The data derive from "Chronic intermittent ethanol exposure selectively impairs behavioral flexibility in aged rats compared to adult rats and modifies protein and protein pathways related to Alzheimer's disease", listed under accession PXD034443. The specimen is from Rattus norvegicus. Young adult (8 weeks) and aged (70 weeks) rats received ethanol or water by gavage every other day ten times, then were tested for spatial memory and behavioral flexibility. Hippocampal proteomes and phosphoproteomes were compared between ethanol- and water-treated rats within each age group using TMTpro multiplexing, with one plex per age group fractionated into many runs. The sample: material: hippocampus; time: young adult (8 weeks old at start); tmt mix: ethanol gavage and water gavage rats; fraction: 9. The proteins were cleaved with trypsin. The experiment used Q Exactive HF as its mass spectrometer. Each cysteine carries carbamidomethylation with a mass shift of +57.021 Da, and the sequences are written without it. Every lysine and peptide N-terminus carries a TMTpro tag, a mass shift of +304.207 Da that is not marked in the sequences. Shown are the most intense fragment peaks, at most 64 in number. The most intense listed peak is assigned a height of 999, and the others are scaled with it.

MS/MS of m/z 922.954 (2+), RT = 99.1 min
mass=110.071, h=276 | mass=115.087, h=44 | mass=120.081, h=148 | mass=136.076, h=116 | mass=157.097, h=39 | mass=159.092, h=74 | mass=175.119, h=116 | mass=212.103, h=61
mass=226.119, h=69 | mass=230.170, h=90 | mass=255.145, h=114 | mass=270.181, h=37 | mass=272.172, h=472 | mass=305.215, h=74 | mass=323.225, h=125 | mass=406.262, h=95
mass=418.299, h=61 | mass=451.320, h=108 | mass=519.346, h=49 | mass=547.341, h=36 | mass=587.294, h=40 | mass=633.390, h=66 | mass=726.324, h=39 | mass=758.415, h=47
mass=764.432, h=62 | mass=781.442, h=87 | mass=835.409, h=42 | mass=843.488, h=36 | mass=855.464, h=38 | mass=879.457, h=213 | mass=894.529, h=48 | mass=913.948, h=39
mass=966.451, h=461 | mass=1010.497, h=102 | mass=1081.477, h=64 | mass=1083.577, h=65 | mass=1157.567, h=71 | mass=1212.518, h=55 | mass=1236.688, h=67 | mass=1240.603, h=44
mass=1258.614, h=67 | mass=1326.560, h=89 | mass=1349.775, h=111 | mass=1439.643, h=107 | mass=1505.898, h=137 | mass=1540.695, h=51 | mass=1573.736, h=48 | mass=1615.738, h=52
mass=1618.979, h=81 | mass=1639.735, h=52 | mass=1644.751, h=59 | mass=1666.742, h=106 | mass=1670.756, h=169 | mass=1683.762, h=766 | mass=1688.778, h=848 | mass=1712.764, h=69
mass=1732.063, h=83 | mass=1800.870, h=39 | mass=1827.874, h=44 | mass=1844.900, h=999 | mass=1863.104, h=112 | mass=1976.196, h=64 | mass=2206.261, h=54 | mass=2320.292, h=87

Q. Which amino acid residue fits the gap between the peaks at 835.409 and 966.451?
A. Delta = 131.042; match: methionine (M) (residue mass 131.040).

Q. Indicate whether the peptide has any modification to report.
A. No reportable modification.

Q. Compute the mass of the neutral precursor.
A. 1843.893 Da [(m/z − 1.00728) × 2].

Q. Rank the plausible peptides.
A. TLNMDMFTWEPR
Conf.: 99%

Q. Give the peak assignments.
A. y1 (175.12), y2 (272.17), y4 (587.29), y6 (835.41), y7 (966.45), y8 (1081.48), y9 (1212.52), y10 (1326.56), y11 (1439.64), b1 (406.26), b2 (519.35), b3 (633.39), b4 (764.43), b5 (879.46), b6 (1010.50), b7 (1157.57), b8 (1258.61), b10 (1573.74), y2-NH3 (255.15), b8-H2O (1240.60), prec-H2O²⁺ (913.95), prec (1844.90), immonium F (120.08), immonium W (159.09), whole tag (305.22)

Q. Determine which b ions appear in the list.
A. b1, b2, b3, b4, b5, b6, b7, b8 and b10.

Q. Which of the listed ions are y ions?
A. y1, y2, y4, y6, y7, y8, y9, y10 and y11.

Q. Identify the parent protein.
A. EGF-like repeat and discoidin I-like domain-containing protein 3 (Edil3, A6I4M7), residues 342 to 353.